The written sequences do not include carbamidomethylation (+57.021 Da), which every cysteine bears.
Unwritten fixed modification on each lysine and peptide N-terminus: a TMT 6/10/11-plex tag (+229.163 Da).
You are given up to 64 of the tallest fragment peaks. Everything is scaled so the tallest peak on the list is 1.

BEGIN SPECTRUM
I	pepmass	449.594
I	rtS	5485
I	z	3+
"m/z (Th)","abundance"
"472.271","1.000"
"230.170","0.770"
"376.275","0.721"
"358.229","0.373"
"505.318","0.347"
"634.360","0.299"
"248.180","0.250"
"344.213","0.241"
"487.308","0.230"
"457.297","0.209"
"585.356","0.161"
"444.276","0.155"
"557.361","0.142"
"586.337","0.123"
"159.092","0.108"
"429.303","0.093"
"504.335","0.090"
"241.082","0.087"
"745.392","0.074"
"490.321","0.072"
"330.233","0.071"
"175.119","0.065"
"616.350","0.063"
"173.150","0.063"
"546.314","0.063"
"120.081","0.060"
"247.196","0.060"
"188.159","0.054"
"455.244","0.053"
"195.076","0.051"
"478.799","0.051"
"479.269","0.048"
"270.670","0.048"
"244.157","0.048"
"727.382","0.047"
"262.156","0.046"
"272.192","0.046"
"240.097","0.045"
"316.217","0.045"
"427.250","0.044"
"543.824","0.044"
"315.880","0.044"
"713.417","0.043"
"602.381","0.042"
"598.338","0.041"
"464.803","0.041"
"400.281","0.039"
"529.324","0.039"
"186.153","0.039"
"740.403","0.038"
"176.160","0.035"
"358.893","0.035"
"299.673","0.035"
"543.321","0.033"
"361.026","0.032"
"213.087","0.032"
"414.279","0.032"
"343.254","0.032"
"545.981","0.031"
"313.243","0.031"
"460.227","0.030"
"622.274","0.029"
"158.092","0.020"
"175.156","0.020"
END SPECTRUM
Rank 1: QNLQEEK, probability 99%
Molecular formula: C52[13C]8H101N13[15N]2O19
Bond coverage: 6 of 6
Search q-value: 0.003
Protein's organism: Homo sapiens
Residues the ladder does not order: none
Interpreted peaks: 376.275 y1, 505.318 y2, 634.360 y3, 358.229 b1, 472.271 b2, 585.356 b3, 713.417 b4, 487.308 y2-H2O, 244.157 y2-H2O²⁺, 616.350 y3-H2O, 745.392 y4-NH3, 455.244 b2-NH3, 330.233 a1, 444.276 a2, 557.361 a3, 230.170 intact tag

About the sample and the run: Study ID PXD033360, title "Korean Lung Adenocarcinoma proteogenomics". Organism of origin: Homo sapiens. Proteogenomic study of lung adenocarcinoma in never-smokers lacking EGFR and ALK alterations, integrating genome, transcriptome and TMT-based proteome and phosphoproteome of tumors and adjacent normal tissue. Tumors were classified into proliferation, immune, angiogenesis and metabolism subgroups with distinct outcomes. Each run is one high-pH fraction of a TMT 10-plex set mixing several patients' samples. Recorded for this sample: material: lung tissue; clinical group: never-smoker lung adenocarcinoma without EGFR or ALK alteration; extract: tryptic peptides, high-pH reversed-phase fraction, global proteome; fraction: 1. The peptides come from proteins digested with trypsin. Acquisition details: instrument Q Exactive, fragmentation HCD.